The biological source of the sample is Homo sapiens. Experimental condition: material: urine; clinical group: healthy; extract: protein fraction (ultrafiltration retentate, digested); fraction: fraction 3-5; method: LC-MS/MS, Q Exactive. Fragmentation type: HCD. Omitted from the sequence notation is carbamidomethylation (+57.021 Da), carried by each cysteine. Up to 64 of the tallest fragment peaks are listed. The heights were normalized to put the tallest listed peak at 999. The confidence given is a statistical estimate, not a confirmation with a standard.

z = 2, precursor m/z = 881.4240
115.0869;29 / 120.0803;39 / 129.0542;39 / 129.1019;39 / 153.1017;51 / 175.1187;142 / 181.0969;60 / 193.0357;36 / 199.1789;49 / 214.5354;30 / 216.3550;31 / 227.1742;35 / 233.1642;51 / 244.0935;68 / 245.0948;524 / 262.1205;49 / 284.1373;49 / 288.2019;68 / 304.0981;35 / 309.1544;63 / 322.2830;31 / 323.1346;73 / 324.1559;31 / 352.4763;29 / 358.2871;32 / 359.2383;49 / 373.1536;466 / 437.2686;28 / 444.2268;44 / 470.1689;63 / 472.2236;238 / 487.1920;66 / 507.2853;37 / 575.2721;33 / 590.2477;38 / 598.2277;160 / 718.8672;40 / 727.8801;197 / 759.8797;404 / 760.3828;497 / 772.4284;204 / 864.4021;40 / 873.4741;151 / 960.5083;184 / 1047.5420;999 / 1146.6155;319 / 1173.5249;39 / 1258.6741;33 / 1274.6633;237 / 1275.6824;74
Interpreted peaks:
y1+ +R	175.1187
y2+ +I	288.2019
y3+ +A	359.2383
y7+	772.4284
y8+ +T	873.4741
y9+ +S	960.5083
y10+ +S	1047.5420
y11+ +V	1146.6155
y12+ +Q	1274.6633
y14++ +PM(ox)	759.8797
b2+ +EN	244.0935
y14-CH4SO++	727.8801
b3-H2O+	323.1346
b4-H2O+	470.1689
b5-H2O+	598.2277
int. PM(ox)	245.0948
int. PM(ox)Q	373.1536
int. PM(ox)QV	472.2236
int. NPM(ox)Q	487.1920
y14++ iso1	760.3828
What it could be: {"ENPM(ox)QVSSTGNELAIR": "almost certain, 99%"}
Mods: oxidation on M4; Elemental formula: C71H120N22O28S; Calculated mass: 1760.8363 Da; Backbone bonds with an ion: 10 of 15; Protein match: Cubilin (CUBN, O60494); Protein positions: 1472-1487